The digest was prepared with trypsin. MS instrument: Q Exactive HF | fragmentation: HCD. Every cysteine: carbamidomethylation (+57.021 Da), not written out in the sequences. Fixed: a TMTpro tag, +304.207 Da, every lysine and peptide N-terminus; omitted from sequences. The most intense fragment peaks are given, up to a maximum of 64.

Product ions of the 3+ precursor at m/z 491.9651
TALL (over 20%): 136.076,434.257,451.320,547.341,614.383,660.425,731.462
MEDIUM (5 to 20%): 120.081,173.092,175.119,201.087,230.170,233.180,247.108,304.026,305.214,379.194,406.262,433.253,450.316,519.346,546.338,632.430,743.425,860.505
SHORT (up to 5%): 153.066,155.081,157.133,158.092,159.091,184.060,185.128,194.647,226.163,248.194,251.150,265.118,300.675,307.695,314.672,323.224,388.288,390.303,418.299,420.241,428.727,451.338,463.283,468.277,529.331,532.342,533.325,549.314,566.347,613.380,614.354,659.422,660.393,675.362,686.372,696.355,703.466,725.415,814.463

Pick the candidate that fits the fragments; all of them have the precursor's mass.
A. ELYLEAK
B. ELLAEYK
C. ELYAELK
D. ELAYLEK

Answer: B (ELLAEYK). b and y ions matched to peaks: 4 for A, 11 for B, 4 for C and 4 for D.

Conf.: 99%
Fragment ions: Imm-Y 136.076, internal LA-CO 157.133, internal AE-CO 173.092, internal LA 185.128, internal AE 201.087, y1(2+) 226.163, cleaved tag 305.214, y2(2+) 307.695, a1 406.262, b1 434.257, y1 451.320, a2 519.346, b2-H2O 529.331, b2 547.341, y2 614.383, a3 632.430, b3 660.425, a4 703.466, y3-H2O 725.415, b4 731.462, y3 743.425, y4 814.463, b5 860.505